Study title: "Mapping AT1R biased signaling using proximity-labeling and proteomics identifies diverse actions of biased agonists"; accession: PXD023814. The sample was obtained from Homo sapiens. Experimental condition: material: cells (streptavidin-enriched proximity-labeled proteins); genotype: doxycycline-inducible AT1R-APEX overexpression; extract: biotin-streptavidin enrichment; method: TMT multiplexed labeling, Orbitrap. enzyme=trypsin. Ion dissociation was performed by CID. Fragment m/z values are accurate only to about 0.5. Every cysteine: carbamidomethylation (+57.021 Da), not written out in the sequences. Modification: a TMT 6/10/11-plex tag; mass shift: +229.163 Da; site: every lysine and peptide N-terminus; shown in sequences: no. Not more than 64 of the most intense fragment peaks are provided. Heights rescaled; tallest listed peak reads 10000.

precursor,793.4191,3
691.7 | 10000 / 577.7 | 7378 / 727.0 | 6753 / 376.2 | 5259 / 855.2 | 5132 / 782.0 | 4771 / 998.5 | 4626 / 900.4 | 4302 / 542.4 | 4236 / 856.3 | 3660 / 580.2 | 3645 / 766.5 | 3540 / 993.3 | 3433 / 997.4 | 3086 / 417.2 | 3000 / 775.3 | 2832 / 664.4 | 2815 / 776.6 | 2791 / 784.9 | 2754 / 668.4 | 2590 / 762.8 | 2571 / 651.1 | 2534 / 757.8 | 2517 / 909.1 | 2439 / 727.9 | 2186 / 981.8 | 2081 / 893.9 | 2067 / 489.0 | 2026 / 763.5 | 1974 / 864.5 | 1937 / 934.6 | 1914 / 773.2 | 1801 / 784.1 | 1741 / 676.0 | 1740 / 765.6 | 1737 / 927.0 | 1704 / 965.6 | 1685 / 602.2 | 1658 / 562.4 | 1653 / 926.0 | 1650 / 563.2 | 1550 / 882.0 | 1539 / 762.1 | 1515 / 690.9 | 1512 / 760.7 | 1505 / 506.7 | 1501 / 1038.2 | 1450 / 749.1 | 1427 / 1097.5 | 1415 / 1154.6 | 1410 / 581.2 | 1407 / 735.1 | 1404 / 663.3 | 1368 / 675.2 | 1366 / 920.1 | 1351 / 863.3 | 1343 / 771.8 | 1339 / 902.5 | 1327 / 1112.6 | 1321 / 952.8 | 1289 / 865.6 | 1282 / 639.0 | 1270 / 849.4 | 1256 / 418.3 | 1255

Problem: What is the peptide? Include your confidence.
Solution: LPNLVDMAAQVAAGM[+15.9949]AYIER (prob. 99%)

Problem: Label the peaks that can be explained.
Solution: 417.2 = y3, 580.2 = y4, 651.1 = y5, 855.2 = y7, 997.4 = y9, 766.5 = b5, 1154.6 = b9, 691.7 = b11²⁺, 727.0 = b12²⁺, 900.4 = b16²⁺, 1038.2 = b18²⁺, 782.0 = b14-H2O²⁺, 864.5 = b15²⁺ or b6-NH3, 581.2 = y4 isotope

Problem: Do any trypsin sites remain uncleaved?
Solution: Missed sites: 0.

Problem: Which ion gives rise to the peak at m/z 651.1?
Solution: The ion y5 gives the peak at m/z 651.1; it corresponds to the last 5 residues (AYIER), charge 1+.